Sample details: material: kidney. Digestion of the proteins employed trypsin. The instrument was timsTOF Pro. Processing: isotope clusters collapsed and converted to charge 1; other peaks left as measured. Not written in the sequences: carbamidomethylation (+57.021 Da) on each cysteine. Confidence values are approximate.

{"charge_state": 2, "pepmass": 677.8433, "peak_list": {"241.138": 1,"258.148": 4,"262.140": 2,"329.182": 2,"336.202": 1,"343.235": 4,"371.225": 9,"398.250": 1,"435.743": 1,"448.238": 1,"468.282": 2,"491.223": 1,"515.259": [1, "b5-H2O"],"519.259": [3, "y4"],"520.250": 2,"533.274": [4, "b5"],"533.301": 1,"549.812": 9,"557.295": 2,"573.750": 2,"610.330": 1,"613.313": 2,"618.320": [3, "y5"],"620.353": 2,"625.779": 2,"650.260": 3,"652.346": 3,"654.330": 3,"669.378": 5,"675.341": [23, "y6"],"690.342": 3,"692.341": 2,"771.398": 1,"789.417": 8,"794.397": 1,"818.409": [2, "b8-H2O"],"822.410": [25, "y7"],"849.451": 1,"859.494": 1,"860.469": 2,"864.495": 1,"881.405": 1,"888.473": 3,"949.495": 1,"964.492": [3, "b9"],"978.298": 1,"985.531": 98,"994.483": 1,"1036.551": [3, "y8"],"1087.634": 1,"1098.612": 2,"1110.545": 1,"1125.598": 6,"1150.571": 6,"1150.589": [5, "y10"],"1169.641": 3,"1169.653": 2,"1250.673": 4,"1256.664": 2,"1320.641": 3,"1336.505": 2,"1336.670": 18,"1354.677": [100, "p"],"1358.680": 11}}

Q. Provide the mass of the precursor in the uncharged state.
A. (m/z − 1.00728) × 2 = 1353.672 Da.

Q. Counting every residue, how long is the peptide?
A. Residue count: 12.

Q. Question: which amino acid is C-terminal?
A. R, arginine.

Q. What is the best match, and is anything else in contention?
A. GFGGK[hydroxyisobutyryl]FGVQTDR
Assignment confidence: 90%

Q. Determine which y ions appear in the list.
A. y4, y5, y6, y7, y8 and y10.

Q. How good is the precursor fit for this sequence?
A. The expected m/z is 677.8411, making the error +3.2 ppm.